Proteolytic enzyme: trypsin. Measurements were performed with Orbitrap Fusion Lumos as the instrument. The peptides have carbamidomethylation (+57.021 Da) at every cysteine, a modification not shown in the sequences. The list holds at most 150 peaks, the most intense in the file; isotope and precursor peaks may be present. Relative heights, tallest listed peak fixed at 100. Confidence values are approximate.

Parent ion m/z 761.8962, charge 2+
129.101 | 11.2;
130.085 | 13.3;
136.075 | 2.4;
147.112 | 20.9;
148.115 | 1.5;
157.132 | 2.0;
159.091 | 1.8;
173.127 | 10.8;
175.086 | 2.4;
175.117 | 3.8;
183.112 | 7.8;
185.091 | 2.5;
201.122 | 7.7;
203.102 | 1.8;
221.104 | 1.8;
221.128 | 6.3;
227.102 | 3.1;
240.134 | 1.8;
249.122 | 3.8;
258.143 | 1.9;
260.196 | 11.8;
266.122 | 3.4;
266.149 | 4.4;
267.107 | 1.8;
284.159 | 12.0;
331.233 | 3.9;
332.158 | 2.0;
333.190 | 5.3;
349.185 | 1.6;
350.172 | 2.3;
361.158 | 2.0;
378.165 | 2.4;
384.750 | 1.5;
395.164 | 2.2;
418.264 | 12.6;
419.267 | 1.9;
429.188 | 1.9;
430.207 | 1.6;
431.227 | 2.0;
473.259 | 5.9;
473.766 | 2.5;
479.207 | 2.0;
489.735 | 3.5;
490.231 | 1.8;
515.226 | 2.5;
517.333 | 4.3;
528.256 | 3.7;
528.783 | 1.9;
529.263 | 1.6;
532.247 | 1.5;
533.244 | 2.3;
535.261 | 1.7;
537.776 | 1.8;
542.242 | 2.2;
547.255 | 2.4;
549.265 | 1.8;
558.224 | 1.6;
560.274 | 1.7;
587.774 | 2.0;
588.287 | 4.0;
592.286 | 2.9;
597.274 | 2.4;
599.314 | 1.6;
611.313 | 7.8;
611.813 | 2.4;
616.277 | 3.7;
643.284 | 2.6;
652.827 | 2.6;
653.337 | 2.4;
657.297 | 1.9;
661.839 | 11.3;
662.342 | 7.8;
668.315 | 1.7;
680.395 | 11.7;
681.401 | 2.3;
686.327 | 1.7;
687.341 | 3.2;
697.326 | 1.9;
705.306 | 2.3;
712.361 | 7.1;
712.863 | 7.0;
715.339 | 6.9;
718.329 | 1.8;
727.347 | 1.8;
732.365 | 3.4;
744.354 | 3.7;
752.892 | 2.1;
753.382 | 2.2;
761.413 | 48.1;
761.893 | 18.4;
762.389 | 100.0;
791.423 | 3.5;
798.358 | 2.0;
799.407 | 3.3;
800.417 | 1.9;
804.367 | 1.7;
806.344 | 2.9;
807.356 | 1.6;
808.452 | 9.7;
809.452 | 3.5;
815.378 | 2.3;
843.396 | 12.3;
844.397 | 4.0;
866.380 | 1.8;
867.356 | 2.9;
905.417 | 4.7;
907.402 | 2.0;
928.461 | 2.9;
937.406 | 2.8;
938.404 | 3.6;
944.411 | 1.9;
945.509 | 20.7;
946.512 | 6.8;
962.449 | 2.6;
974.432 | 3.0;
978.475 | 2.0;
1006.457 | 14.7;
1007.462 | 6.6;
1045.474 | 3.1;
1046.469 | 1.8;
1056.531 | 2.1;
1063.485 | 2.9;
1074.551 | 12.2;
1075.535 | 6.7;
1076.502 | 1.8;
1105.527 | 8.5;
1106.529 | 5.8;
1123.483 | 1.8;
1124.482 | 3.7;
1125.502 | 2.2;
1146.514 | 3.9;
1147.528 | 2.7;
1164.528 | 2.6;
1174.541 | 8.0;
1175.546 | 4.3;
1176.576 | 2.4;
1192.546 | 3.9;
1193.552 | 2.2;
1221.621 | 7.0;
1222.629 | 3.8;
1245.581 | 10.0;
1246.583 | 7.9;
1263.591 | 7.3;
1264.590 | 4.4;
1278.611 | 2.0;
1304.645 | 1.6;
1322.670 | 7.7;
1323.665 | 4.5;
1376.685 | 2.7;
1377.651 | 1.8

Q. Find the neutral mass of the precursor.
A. (m/z − 1.00728) × 2 = 1521.778 Da.

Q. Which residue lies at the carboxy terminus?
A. K, lysine.

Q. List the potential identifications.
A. VTTFEHQYVSAIK
Confidence: 99%

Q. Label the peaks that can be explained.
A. 147.112 -> y1, 945.509 -> y8, 761.893 -> precursor++, 1006.457 -> b8, 130.085 -> y1-NH3, 418.264 -> y4, 843.396 -> b7, 1074.551 -> y9, 284.159 -> b3-H2O, 260.196 -> y2, 680.395 -> y6, 661.839 -> y11++, 129.101 -> y1-H2O, 173.127 -> a2, 1245.581 -> b11-H2O, 808.452 -> y7, 1105.527 -> b9, 1174.541 -> b10-H2O, 1246.583 -> b11-H2O 13C, 183.112 -> b2-H2O, 611.313 -> y10++, 662.342 -> y11++ 13C, 201.122 -> b2, 1322.670 -> y11, 1263.591 -> b11, 712.361 -> y12++, 712.863 -> y12++ 13C, 1221.621 -> y10, 715.339 -> b6, 946.512 -> y8 13C, 1007.462 -> b8 13C, 221.128 -> internal-TF-CO, 473.259 -> y8++, 1106.529 -> b9 13C, 1323.665 -> y11 13C, 1264.590 -> b11 13C, 1175.546 -> b10-H2O 13C, 517.333 -> y5, 844.397 -> b7 13C, 331.233 -> y3, 249.122 -> internal-TF, 1222.629 -> y10 13C, 528.256 -> internal-HQYV, 809.452 -> y7 13C, 791.423 -> y7-NH3, 266.122 -> internal-HQ, 687.341 -> a6, 1376.685 -> b12, 652.827 -> y11-H2O++, 473.766 -> y8++ 13C, 515.226 -> internal-TFEH, 185.091 -> internal-TT-H2O, 136.075 -> imm Y, 611.813 -> y10++ 13C, 378.165 -> internal-TFE, 681.401 -> y6 13C, 350.172 -> internal-TTF, 753.382 -> precursor-NH3++, 395.164 -> internal-EHQ, 752.892 -> precursor-H2O++, 332.158 -> internal-TTF-H2O, 587.774 -> b10-H2O++, 431.227 -> b4-H2O, 429.188 -> internal-HQY, 697.326 -> b6-H2O, 419.267 -> y4 13C, 258.143 -> internal-VSA, 267.107 -> internal-EH, 240.134 -> internal-VSA-H2O, 203.102 -> internal-TT, 537.776 -> y9++, 560.274 -> b5-H2O, 529.263 -> internal-HQYV 13C, 558.224 -> internal-EHQY, 148.115 -> y1 13C

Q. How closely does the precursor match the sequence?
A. Theoretical m/z = 761.8986, thus error = -3.2 ppm.

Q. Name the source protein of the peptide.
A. Guanine nucleotide-binding protein subunit alpha-11 (GNA11, P29992), residues 121 to 133.

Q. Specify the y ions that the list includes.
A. y1, y2, y3, y4, y5, y6, y7, y8, y9, y10, y11 and y12.

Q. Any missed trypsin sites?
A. The peptide contains none.